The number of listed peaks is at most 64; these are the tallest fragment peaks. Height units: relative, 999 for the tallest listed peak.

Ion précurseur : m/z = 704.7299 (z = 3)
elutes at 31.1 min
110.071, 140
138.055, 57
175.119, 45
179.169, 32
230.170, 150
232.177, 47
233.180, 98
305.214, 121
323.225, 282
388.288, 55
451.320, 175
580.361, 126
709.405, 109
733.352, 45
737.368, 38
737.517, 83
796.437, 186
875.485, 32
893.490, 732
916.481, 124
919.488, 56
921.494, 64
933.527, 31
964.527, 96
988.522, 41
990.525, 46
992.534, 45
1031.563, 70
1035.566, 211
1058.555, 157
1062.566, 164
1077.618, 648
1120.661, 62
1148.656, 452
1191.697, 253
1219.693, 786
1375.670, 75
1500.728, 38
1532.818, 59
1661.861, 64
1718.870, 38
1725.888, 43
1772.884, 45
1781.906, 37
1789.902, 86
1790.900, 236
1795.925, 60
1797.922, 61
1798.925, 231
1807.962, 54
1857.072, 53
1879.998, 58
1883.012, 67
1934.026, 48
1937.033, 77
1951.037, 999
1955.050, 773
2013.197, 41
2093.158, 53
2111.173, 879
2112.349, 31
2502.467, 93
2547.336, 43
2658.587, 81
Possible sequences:
  (+304.21)-K(+304.21)GE(-18.01)GDAAPSEEK(+304.21) - uncertain, 45%
  (+304.21)-K(+304.21)GEGD(-18.01)AAPSEEK(+304.21) - uncertain, 45%
Too few site-determining ions to place the modification firmly.
Taxon: Rattus norvegicus | Precursor neutral mass: 2111.168 Da
Fragment matches for the first candidate: 305.214 tag ion, 451.320 y1, 580.361 y2, 709.405 y3, 737.517 b1, 796.437 y4, 875.485 y5-H2O, 893.490 y5, 964.527 y6, 1035.566 y7, 1077.618 b5, 1120.661 a6, 1148.656 b6, 1191.697 a7, 1219.693 b7, 1375.670 y11, 1532.818 b10, 1661.861 b11

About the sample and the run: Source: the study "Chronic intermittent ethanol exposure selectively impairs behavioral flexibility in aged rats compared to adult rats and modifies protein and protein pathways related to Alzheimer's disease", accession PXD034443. Organism: Rattus norvegicus. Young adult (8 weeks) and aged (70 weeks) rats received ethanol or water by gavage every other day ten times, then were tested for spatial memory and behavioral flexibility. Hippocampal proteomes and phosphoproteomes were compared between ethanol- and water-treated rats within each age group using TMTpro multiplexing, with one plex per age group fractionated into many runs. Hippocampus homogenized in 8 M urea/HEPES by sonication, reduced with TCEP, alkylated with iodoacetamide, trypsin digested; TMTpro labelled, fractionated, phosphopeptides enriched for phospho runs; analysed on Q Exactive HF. The sample: material: hippocampus; time: aged (70 weeks old at start); tmt mix: ethanol gavage and water gavage rats; fraction: 2. Proteolysis: trypsin. Measured on Q Exactive HF.